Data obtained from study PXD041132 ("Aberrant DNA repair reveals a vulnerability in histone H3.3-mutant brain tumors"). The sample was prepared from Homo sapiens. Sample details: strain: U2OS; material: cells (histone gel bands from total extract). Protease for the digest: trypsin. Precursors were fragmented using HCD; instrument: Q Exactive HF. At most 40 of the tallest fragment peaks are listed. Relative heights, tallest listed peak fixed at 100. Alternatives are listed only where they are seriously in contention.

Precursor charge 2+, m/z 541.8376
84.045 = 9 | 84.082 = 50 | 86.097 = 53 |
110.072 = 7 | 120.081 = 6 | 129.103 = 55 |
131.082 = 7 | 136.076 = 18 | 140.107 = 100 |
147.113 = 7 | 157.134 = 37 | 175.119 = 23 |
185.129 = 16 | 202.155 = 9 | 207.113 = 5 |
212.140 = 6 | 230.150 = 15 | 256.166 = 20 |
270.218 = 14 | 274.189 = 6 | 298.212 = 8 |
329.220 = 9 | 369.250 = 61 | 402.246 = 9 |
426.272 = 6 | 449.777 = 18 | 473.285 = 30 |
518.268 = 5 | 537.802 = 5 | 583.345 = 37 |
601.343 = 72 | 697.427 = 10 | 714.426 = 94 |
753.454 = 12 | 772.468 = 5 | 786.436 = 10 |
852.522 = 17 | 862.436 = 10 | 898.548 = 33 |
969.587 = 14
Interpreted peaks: 714.43 -> y6; 601.34 -> y5; 369.25 -> b3; 86.10 -> imm L/I; 157.13 -> a2; 898.55 -> y7; 473.29 -> y4; 175.12 -> y1; 256.17 -> int(AK(+56.03)); 449.78 -> y7²⁺; 185.13 -> b2; 969.59 -> y8; 270.22 -> int(K(+56.03)L-CO); 84.05 -> imm Q-NH3; 402.25 -> y3; 298.21 -> int(K(+56.03)L); 274.19 -> y2; 426.27 -> int(K(+56.03)LQ)
Potential peptides:
#1 LAK(+56.03)LQAQVR [fairly confident, 90%]
Explained intensity: 56%
Cleavages seen: 8 of 8
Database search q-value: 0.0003
Precursor neutral mass: 1081.661 Da
Order not fixed by the main ion series: none